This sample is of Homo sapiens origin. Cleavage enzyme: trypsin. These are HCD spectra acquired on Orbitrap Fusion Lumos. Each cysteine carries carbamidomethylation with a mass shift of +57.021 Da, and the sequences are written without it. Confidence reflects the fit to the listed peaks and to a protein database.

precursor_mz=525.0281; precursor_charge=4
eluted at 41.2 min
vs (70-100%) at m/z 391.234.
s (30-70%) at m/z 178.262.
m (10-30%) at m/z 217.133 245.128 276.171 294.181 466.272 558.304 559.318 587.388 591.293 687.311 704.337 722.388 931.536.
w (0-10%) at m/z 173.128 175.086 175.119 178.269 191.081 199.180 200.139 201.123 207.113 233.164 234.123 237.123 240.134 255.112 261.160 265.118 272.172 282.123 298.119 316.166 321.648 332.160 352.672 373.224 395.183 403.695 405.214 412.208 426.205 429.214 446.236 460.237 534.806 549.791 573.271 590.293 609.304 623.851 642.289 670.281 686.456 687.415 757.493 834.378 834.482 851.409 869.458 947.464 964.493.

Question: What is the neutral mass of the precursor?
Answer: 2096.083 Da, i.e. (m/z − 1.00728) × 4.

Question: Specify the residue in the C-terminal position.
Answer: Arginine, i.e. R.

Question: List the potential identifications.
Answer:
#1 FKEANNFLW[Oxidation]PFKLSSPR | fairly confident

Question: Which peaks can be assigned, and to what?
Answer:
175.119 y_1
272.172 y_2
276.171 b_2
352.672 b_6++
373.224 int(PFK)
405.214 b_3
426.205 b_7++
429.214 y_4-NH3
446.236 y_4
466.272 y_8++
558.304 y_9-H2O++
559.318 y_5
573.271 b_5-NH3
590.293 b_5
623.851 y_10++
687.311 b_6-NH3
687.415 y_6
704.337 b_6
834.378 b_7-NH3
834.482 y_7
851.409 b_7
931.536 y_8
947.464 b_8-NH3
964.493 b_8

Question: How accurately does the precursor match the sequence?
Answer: That is an error of -0.5 ppm, since the calculated m/z is 525.0284.

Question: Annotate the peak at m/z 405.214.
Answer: m/z 405.214, ion b_3, the first 3 residues (FKE), charge 1+.

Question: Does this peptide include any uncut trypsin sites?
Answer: n = 2; after K2 and K12.